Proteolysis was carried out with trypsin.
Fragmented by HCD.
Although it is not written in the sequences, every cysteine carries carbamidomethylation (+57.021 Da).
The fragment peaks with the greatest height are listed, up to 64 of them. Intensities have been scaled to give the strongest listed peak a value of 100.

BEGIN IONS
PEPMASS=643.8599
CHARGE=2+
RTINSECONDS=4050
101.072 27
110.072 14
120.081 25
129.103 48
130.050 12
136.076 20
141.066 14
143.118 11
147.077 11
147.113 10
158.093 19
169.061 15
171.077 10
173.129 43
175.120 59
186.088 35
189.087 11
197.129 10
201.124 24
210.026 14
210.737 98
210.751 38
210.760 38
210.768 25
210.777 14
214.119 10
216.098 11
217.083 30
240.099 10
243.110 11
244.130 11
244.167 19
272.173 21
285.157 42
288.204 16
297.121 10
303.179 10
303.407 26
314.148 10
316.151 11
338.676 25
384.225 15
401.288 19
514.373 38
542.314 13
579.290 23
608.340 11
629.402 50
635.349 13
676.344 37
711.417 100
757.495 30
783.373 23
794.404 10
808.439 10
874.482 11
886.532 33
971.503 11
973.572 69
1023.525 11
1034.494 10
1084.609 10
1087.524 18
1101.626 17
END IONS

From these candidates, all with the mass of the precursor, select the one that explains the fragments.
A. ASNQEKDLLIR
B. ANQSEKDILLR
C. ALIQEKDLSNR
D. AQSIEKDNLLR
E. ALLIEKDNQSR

Answer B: ANQSEKDILLR. The counts of b and y ions that match are 8 for A, 12 for B, 2 for C, 4 for D and 2 for E.

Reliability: secure
Peak labels:
101.072 Q immonium
158.093 a2
169.061 b2-NH3
175.120 y1
186.088 b2
288.204 y2
297.121 b3-NH3
314.148 b3
401.288 y3
514.373 y4
542.314 y9-H2O(2+)
608.340 y10(2+)
629.402 y5
635.349 parent-NH3(2+)
757.495 y6
886.532 y7
973.572 y8
1084.609 y9-NH3
1101.626 y9